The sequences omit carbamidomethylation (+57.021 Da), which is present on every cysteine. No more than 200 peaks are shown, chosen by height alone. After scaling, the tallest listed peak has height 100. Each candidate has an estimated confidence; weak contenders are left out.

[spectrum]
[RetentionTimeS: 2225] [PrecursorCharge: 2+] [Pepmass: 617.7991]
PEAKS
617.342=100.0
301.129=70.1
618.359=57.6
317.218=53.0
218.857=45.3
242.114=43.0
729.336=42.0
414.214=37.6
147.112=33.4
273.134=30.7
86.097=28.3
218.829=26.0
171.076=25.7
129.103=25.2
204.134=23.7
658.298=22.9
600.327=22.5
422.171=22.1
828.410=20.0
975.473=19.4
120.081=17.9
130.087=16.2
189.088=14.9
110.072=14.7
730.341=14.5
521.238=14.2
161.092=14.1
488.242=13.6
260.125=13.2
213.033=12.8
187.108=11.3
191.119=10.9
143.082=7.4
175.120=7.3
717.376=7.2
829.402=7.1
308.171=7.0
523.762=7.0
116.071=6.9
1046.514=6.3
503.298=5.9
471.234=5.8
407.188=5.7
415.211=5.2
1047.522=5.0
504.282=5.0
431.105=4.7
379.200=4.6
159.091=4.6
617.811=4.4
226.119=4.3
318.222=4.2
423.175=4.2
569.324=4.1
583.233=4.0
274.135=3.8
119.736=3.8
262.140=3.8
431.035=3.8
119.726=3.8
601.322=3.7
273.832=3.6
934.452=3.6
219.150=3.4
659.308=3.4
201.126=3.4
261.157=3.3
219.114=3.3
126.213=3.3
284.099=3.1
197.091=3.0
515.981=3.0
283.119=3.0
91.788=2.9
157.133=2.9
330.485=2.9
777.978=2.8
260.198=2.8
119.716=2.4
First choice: STAFVAHVCDK (prob. 99%)
PTMs: only the fixed ones
Elemental formula: C53H83N15O17S
Theoretical neutral mass: 1233.5812 Da
Intensity explained: 38%
Bonds covered: 9 of 10
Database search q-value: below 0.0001
Protein: Apoptosis inhibitor 5 homolog (cass, Q9V431)
Protein positions: 260-270
Measured neutral mass: 1233.584 Da
Peaks accounted for: y1 (147.112) | y2 (262.140) | y3 (422.171) | y4 (521.238) | y5 (658.298) | y6 (729.336) | y7 (828.410) | y8 (975.473) | y8²⁺ (488.242) | y9 (1046.514) | y9²⁺ (523.762) | b2 (189.088) | b3 (260.125) | b4 (407.188) | y1-H2O (129.103) | y1-NH3 (130.087) | b2-H2O (171.076) | b3-H2O (242.114) | a2 (161.092) | a4 (379.200) | VAH internal (308.171) | Imm-H (110.072) | Imm-F (120.081) | y3 iso1 (423.175) | y6 iso1 (730.341) | y9 iso1 (1047.522)

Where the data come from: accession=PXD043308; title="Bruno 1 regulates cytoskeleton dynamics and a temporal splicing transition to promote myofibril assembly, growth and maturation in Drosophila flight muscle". The sample was prepared from Drosophila melanogaster. Experimental condition: material: flight muscle. The peptides come from proteins digested with trypsin. Tandem mass spectra were obtained on Q Exactive HF by means of HCD fragmentation.